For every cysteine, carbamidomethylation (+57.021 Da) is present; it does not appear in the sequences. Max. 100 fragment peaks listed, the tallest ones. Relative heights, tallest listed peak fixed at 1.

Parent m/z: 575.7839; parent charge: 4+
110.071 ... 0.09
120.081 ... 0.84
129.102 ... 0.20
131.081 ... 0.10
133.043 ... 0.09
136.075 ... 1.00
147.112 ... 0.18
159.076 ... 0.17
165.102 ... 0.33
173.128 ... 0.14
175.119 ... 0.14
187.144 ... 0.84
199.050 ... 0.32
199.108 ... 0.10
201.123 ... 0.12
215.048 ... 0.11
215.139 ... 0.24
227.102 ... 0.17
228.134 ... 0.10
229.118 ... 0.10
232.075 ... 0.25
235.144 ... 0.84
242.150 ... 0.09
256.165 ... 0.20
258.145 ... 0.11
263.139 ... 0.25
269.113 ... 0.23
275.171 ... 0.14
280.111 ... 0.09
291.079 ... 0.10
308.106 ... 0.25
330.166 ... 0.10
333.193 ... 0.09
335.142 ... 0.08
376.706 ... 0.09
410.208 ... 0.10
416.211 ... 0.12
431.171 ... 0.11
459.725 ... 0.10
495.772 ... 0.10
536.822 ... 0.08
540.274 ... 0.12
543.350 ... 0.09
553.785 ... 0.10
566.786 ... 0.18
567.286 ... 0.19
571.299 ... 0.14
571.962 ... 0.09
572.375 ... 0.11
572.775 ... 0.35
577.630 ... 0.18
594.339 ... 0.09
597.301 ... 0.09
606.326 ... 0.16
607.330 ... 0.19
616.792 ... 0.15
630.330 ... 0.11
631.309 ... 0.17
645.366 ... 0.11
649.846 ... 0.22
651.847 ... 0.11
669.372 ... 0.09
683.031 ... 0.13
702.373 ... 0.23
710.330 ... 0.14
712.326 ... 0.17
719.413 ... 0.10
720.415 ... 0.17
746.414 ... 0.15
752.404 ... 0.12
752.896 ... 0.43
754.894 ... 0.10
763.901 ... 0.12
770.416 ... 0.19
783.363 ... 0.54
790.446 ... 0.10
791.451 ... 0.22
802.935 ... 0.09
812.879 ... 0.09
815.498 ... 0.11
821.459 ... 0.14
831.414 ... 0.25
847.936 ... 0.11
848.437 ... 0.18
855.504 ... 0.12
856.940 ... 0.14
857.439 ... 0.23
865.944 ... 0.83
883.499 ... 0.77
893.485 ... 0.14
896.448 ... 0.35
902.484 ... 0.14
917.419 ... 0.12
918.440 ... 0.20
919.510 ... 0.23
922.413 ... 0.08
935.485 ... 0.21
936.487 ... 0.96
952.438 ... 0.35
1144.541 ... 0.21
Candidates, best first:
* YVFCPETTDDEKKDLAIQK (very strong, 99%)
Elemental formula: C101H158N24O35S
Monoisotopic mass: 2299.1042 Da
Error: +1.0 ppm
Intensity explained: 30%
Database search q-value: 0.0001
Protein: Rab5 GDP/GTP exchange factor (RABGEF1, Q9UJ41)
Position in protein: 222-240
Species: Homo sapiens
Order not fixed by the main ion series: Y1-V2, P5-E6, E11-K12, K13-D14, L15-I17
Fragment assignments: 147.112 -> y1 | 275.171 -> y2 | 572.375 -> y5 | 815.498 -> y7 | 536.822 -> y9 2+ | 594.339 -> y10 2+ | 651.847 -> y11 2+ | 702.373 -> y12 2+ | 752.896 -> y13 2+ | 865.944 -> y15 2+ | 577.630 -> y15 3+ | 263.139 -> b2 | 410.208 -> b3 | 129.102 -> y1-H2O | 258.145 -> y2-NH3 | 856.940 -> y15-H2O 2+ | 235.144 -> a2 | 120.081 -> immonium F | 133.043 -> immonium C(cam) | 136.075 -> immonium Y | 857.439 -> y15-H2O 2+ isotope

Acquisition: The sample originates from Homo sapiens. Sample conditions: strain: U2OS; material: cells; genotype: overexpression of TMEM55B-GFP; extract: GFP immunoprecipitation, gel bands. Proteolytic enzyme: trypsin. MS/MS on Orbitrap Fusion Lumos, fragmentation by HCD.